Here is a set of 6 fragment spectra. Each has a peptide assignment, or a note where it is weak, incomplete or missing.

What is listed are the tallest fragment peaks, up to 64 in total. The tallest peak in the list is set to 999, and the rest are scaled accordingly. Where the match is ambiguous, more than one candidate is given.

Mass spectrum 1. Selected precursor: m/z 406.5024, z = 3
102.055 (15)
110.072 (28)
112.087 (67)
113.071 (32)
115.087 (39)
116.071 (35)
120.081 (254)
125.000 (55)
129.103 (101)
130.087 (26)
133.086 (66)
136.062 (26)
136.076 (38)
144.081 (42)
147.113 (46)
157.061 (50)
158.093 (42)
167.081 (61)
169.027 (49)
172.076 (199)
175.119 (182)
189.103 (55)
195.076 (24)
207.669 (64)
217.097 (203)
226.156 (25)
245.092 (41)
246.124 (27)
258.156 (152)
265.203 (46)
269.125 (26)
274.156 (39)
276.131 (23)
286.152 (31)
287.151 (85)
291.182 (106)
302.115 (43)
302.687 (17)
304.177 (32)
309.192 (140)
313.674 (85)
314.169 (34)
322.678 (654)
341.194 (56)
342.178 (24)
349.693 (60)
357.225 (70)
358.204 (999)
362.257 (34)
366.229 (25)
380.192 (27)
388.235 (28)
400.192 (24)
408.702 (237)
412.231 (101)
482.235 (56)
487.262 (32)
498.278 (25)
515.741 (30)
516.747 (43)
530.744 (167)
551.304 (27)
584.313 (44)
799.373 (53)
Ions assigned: y1 +R 175.12; y4++ +RPS 258.16; y5++ +E 322.68; y6++ +D 380.19; y7++ +G 408.70; y8++ +F 482.24; y1-NH3 158.09; y3-H2O 341.19; y3-NH3 342.18; y4-NH3 498.28; y5-H2O++ 313.67; y5-NH3++ 314.17; y7-NH3 799.37; y7-NH3++ 400.19; y9-H3PO4++ 516.75; b2-H3PO4 157.06; immonium E 102.06; immonium R-NH3 112.09; immonium F 120.08
Peptide candidates:
#1 SS(ph)FGDERPSR (85%)
#2 S(ph)SFGDERPSR (15%)
Localization is not certain.
Mods: phosphorylation on S2
Monoisotopic mass: 1216.4874 Da
Backbone bonds with an ion: 6 of 9
Order not fixed by the main ion series: S1-S2, R7-S9

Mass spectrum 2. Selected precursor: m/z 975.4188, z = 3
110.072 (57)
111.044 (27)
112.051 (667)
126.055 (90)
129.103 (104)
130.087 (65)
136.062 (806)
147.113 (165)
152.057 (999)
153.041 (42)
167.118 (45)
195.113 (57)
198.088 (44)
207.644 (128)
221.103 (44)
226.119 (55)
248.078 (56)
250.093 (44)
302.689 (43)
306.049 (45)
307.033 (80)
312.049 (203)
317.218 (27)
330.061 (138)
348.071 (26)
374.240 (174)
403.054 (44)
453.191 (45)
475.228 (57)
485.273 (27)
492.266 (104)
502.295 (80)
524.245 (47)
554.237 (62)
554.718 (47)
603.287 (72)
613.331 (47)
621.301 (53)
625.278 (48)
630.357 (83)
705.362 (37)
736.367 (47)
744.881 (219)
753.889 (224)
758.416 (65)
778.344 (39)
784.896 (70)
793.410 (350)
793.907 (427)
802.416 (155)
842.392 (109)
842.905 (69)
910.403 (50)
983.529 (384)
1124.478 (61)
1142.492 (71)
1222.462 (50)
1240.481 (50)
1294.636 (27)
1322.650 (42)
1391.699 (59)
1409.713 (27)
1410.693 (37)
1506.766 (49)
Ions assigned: -
Peptide candidates: no peptide assigned

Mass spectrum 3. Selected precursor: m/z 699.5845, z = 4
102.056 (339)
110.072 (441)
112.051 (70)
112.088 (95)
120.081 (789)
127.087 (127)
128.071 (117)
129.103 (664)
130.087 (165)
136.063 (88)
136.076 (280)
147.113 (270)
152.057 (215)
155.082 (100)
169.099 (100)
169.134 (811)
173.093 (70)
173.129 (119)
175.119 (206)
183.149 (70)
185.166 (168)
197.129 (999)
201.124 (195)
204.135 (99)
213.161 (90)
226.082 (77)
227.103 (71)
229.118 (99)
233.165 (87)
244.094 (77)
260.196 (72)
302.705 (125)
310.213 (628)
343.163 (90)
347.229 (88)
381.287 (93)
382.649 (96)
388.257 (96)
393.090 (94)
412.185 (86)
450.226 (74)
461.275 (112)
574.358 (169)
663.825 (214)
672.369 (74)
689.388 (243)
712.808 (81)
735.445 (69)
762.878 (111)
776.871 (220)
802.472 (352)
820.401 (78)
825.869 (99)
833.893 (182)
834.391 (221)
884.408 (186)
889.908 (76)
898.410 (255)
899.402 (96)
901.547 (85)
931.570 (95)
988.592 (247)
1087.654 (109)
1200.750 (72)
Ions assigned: -
Peptide candidates: no peptide assigned

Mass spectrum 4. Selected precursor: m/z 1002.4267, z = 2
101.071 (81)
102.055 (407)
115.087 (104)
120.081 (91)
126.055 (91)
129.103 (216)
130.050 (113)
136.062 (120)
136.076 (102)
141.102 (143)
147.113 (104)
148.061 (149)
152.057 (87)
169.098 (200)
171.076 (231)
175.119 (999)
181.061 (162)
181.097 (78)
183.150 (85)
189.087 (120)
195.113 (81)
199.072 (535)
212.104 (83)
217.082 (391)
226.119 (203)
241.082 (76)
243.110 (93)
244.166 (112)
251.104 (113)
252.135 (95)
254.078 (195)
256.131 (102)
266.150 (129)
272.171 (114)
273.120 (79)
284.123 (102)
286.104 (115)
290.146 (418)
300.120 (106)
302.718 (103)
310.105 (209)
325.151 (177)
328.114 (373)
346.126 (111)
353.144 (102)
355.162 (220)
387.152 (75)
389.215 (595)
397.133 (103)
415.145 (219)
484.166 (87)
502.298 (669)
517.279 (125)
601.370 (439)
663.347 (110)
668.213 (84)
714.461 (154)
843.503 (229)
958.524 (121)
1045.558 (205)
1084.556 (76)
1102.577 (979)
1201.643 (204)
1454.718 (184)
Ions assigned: -
Peptide candidates: unassigned

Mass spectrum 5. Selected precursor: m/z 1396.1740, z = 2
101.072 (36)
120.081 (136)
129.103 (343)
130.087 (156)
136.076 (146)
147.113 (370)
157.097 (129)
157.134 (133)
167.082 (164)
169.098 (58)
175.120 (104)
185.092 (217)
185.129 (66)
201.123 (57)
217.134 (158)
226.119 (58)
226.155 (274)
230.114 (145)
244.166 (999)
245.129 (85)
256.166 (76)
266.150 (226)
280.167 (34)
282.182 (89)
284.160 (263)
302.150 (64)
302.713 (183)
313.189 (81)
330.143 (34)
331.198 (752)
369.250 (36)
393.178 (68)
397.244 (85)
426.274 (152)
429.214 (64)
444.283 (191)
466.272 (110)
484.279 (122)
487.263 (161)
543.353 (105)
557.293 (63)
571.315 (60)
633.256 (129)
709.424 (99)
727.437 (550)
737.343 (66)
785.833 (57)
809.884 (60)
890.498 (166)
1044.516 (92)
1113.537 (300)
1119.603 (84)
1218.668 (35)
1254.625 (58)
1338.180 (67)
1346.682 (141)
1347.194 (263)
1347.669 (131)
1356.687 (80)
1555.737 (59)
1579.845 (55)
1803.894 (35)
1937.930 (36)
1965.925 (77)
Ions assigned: -
Peptide candidates: not identified

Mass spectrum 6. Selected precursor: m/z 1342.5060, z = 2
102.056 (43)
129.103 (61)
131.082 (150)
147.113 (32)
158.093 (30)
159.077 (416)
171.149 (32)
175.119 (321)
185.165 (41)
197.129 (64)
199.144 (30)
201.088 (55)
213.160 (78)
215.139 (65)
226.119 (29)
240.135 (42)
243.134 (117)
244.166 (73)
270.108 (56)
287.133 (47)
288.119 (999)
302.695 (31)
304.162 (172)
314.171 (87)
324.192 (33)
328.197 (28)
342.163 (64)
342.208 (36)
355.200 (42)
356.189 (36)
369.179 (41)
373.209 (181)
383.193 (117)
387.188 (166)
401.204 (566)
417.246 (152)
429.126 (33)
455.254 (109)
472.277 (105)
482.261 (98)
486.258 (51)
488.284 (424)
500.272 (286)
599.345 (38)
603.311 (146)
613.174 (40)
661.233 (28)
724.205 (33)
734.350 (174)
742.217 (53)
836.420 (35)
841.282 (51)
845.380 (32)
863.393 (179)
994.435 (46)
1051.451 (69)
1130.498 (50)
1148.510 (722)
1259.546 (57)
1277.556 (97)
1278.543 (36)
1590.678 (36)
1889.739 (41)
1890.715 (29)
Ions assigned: y1 +R 175.12; y2 +E 304.16; y3 +L 417.25; y4 +A 488.28; y5 +D 603.31; y6 +M 734.35; y7 +E 863.39; y8 +M 994.44; y9 +G 1051.45; y10 +P 1148.51; y11 +E 1277.56; b2 +SA 159.08; b3 +E 288.12; b4 +I 401.20; b5 +V 500.27; b6 +V 599.35; y1-NH3 158.09; y2-NH3 287.13; y7-H2O 845.38; y10-H2O 1130.50; y11-H2O 1259.55; b3-H2O 270.11; b4-H2O 383.19; b5-H2O 482.26; a2 131.08; a4 373.21; a5 472.28; int VV-CO 171.15; int IV-CO 185.17; int VV 199.14; int AE 201.09; int IV 213.16; int EI-CO 215.14; int EI 243.13; int AEI 314.17; int EIV-H2O 324.19; int EIV 342.21; int PGMEMD 661.23; immonium E 102.06; y11 isotope 1278.54
Peptide candidates:
#1 SAEIVVDS(ph)DES(ph)DEPGMEMDALER (99%)
Mods: phosphorylation on S8 and phosphorylation on S11
Monoisotopic mass: 2682.9955 Da
Backbone bonds with an ion: 16 of 22
Order not fixed by the main ion series: S1-A2, D7-D12

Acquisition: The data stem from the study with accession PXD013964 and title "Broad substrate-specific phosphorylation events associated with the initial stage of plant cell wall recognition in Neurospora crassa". Species sampled: Neurospora crassa. Instrument = Q Exactive.